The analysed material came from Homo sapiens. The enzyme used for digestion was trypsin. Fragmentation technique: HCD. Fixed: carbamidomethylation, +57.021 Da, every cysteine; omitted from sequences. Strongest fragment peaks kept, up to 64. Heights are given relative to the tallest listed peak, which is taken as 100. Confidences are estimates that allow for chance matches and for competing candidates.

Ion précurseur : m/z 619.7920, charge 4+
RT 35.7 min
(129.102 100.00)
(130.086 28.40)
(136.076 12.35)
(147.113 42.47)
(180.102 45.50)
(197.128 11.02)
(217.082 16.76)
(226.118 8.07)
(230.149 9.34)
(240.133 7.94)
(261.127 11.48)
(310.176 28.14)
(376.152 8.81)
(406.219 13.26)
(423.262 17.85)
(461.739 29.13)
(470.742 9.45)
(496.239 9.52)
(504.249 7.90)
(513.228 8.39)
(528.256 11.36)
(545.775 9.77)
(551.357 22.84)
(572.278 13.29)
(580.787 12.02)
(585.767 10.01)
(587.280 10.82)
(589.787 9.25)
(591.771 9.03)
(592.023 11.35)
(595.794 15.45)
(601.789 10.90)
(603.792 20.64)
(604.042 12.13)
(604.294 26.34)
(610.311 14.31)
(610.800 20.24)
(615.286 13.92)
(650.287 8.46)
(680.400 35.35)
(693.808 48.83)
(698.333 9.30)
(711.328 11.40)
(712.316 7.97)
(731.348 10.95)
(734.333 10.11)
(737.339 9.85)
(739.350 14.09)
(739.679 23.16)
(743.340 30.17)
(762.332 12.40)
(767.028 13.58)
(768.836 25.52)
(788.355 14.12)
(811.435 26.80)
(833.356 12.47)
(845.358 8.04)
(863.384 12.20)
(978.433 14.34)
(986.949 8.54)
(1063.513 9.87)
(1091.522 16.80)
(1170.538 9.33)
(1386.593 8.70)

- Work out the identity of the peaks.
  129.10 (y1-H2O+); 693.81 (y11++); 147.11 (y1+); 680.40 (y5+); 743.34 (y12++); 461.74 (y7-H2O++); 130.09 (y1-NH3+); 310.18 (y2+); 811.44 (y6+); 604.29 (precursor-CH4SO++++ iso2); 768.84 (b13++); 739.68 (y18+++ iso1); 551.36 (y4+); 603.79 (precursor-CH4SO++++); 423.26 (y3+); 217.08 (int. SE); 978.43 (y16-NH3++); 788.36 (y19+++); 739.35 (y18+++); 615.29 (y15+++); 572.28 (y14+++); 406.22 (y6++); 833.36 (b14++); 762.33 (b6+); 136.08 (immonium Y); 863.38 (b7+); 604.04 (precursor-CH4SO++++ iso1); 580.79 (b10-NH3++); 261.13 (b2+); 711.33 (b12++); 528.26 (y8++); 197.13 (b2-CH4SO+); 734.33 (y12-H2O++); 585.77 (y9++); 545.78 (b9++); 496.24 (b8++); 470.74 (y7++); 230.15 (int. TK); 1170.54 (y9+); 698.33 (b6-CH4SO+); 376.15 (b3+); 1386.59 (y11+); 986.95 (y16++); 650.29 (y10++); 845.36 (b7-H2O+); 504.25 (b4+)

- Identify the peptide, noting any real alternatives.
  IM[+15.9949]DKEETKVSEDDEMEKLYK
Assignment confidence: confident, 99%

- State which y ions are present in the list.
  y1, y2, y3, y4, y5, y6, y7, y8, y9, y10, y11, y12, y14, y15, y16, y18 and y19.